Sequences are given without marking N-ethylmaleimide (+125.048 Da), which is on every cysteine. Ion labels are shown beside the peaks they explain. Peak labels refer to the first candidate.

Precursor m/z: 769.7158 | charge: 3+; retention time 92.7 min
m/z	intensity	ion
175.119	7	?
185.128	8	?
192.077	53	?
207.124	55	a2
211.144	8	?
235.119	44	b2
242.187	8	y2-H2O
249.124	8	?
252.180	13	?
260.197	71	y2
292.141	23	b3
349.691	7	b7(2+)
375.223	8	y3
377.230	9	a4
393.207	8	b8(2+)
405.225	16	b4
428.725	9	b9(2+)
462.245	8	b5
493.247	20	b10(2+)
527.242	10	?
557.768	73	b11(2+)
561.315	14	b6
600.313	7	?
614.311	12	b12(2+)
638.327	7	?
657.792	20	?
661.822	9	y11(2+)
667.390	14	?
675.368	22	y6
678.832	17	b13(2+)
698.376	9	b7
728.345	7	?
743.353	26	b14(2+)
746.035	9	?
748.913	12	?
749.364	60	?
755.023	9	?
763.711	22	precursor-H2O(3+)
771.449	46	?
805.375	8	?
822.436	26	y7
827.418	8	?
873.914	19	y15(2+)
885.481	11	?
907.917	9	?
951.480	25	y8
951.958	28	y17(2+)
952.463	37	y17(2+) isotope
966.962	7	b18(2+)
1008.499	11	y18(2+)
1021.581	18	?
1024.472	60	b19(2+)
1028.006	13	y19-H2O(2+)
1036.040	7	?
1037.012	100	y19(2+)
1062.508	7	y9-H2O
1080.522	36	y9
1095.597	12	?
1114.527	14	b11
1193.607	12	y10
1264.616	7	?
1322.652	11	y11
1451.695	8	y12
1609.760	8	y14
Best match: (+26)-AHGIGVHSAEEIEEFGKDDLK
How sure: 80%

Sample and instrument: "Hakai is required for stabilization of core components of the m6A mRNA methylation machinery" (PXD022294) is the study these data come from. The sample was taken from Drosophila melanogaster. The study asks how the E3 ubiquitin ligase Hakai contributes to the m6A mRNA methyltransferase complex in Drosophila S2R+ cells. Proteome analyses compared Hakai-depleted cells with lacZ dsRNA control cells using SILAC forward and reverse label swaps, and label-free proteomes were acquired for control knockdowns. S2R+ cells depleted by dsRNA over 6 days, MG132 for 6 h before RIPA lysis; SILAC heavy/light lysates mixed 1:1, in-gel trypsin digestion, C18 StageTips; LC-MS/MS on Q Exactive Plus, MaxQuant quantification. Sample details: strain: S2R+; material: cells; silac mix: Hakai knockdown (heavy) vs lacZ control knockdown (light), forward. The protease here was trypsin. Mass spectrometer Q Exactive Plus, fragmentation HCD.